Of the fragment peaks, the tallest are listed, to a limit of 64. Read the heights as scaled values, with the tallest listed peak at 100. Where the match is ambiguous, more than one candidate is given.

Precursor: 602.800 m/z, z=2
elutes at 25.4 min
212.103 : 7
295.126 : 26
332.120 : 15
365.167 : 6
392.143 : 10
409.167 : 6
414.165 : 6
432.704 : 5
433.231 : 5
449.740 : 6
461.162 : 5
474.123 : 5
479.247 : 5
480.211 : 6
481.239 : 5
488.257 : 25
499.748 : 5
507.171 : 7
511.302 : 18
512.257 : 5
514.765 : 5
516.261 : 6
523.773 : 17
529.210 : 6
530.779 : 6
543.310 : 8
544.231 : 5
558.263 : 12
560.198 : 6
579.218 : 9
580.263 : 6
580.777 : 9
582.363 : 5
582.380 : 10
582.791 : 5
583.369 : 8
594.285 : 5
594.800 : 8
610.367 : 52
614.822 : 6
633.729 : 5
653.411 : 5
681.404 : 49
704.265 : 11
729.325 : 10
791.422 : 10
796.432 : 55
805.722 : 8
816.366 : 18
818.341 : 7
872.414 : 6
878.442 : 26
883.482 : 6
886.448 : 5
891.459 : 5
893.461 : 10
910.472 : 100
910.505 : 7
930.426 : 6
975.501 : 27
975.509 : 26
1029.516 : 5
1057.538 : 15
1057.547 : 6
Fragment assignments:
* 295.126 = y2 +FE
* 409.167 = y3 +N
* 511.302 = b5
* 610.367 = b6 +V
* 681.404 = b7 +A
* 796.432 = b8 +D
* 910.472 = b9 +N
* 1057.538 = b10 +F
* 392.143 = y3-NH3
* 507.171 = y4-NH3
* 893.461 = b9-NH3
* 653.411 = a7
* 594.285 = p-NH3²⁺
Peptide: RPVSAVADNFE
ID confidence: confident
Matched intensity: 45% | Cleavages seen: 6 of 10 | Source protein: NAD kinase (nadK, P58056) | Species: Caulobacter vibrioides | Precursor neutral mass: 1203.585 Da

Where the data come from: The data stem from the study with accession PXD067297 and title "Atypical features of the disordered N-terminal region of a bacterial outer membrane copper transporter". The analysed material came from Caulobacter vibrioides NA1000. Experimental condition: strain: NA1000; medium: PYE. Proteins were digested with trypsin. The data come from timsTOF Pro.